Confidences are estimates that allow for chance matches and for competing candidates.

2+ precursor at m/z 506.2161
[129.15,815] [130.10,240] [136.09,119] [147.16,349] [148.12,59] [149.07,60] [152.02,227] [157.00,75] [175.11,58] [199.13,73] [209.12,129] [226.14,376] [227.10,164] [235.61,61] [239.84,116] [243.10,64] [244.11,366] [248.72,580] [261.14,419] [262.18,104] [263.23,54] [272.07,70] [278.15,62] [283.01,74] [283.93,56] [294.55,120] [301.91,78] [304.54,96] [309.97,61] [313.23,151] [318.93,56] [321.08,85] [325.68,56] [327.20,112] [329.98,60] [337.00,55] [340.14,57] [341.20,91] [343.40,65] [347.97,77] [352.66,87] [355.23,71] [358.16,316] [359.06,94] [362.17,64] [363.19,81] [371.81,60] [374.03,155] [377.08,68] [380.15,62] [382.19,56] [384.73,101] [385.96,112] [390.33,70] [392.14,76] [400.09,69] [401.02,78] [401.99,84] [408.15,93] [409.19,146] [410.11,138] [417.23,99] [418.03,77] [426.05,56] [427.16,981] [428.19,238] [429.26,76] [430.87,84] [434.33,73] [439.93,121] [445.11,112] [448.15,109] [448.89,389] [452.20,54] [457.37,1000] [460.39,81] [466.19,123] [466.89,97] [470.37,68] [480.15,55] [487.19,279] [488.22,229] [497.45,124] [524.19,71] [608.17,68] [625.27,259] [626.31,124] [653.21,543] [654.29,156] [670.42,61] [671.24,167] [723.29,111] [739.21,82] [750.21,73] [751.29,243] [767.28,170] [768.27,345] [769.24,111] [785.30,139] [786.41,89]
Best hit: RSNS(ph)PENK
Match confidence: 98%
Calculated monoisotopic mass: 1010.4182 Da
Precursor mass error: -0.6 ppm
Cleavages seen: 6 of 7
Protein's organism: Mus musculus
Neutral mass: 1010.418 Da
What each peak is: 129.15 a1 or y1-H2O; 147.16 y1; 226.14 b2-H2O; 243.10 y2-H2O; 244.11 b2; 261.14 y2; 340.14 b3-H2O; 341.20 b3-NH3; 358.16 b3; 359.06 b3 13C; 390.33 y3; 427.16 b4-H3PO4; 457.37 p-H3PO4++; 487.19 y4; 497.45 p-H2O++; 524.19 b5-H3PO4; 653.21 b6-H3PO4; 670.42 y6-H3PO4; 750.21 y6-H2O; 751.29 b6; 767.28 b7-H3PO4; 768.27 y6; 769.24 y6 13C

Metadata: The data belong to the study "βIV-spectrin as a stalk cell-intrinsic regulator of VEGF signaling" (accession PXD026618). Sample origin: Mus musculus. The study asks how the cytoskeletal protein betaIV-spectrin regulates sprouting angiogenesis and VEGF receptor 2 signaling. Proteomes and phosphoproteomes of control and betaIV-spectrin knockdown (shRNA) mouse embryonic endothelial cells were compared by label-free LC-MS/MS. Run on Orbitrap Fusion Lumos. Expect fragment mass errors of up to 0.5 m/z.